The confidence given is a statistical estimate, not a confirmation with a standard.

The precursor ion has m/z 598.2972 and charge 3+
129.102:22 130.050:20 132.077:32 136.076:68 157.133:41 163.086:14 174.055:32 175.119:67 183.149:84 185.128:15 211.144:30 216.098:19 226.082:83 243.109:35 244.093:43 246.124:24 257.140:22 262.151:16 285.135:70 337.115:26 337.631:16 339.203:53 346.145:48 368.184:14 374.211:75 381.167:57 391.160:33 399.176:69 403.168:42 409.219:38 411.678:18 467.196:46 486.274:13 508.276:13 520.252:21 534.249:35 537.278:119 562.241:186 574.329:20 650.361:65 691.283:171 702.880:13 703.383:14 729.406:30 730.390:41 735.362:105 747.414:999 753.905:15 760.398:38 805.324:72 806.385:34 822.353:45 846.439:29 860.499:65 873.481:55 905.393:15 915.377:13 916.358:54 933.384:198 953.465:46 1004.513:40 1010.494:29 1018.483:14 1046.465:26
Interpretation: HFNYENQLPIQFSR 0.99
Formula: C82H117N23O23; Monoisotopic mass: 1791.8693 Da; Mass error: +0.3 ppm; Order taken from the database: H1-F2
Ion assignments:
129.102 22 n/a
130.050 20 n/a
132.077 32 n/a
136.076 68 imm Y
157.133 41 n/a
163.086 14 n/a
174.055 32 n/a
175.119 67 y1
183.149 84 int LP-CO
185.128 15 n/a
211.144 30 int LP
216.098 19 int EN-CO
226.082 83 int EN-H2O
243.109 35 int NQ
244.093 43 int EN
246.124 24 n/a
257.140 22 a2
262.151 16 y2
285.135 70 b2
337.115 26 n/a
337.631 16 b5-NH3²⁺
339.203 53 int QLP
346.145 48 b5²⁺
368.184 14 n/a
374.211 75 y6²⁺
381.167 57 b3-H2O
391.160 33 n/a
399.176 69 b3
403.168 42 b6²⁺
409.219 38 y3
411.678 18 n/a
467.196 46 b7²⁺
486.274 13 y8-NH3²⁺
508.276 13 n/a
520.252 21 y4-NH3
534.249 35 a4
537.278 119 y4
562.241 186 b4
574.329 20 n/a
650.361 65 y5
691.283 171 b5
702.880 13 n/a
703.383 14 n/a
729.406 30 y6-H2O
730.390 41 y6-NH3
735.362 105 n/a
747.414 999 y6
753.905 15 n/a
760.398 38 n/a
805.324 72 b6
806.385 34 n/a
822.353 45 n/a
846.439 29 n/a
860.499 65 y7
873.481 55 n/a
905.393 15 a7
915.377 13 b7-H2O
916.358 54 b7-NH3
933.384 198 b7
953.465 46 n/a
1004.513 40 n/a
1010.494 29 n/a
1018.483 14 n/a
1046.465 26 b8

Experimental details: Sampled organism(s): Maribacter sp. MAR_2009_72. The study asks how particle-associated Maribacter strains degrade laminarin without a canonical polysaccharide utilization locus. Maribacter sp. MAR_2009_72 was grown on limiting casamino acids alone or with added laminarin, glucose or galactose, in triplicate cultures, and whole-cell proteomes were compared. Recorded for this sample: strain: MAR_2009_72 (DSM 29384); material: cells; medium: HaHa_100V with 0.3 g/L casamino acids; treatment: galactose; dose: 2 g/L; time: harvest at OD600 0.25. Proteolysis was carried out with trypsin. The instrument was Q Exactive HF, and the fragmentation method was HCD.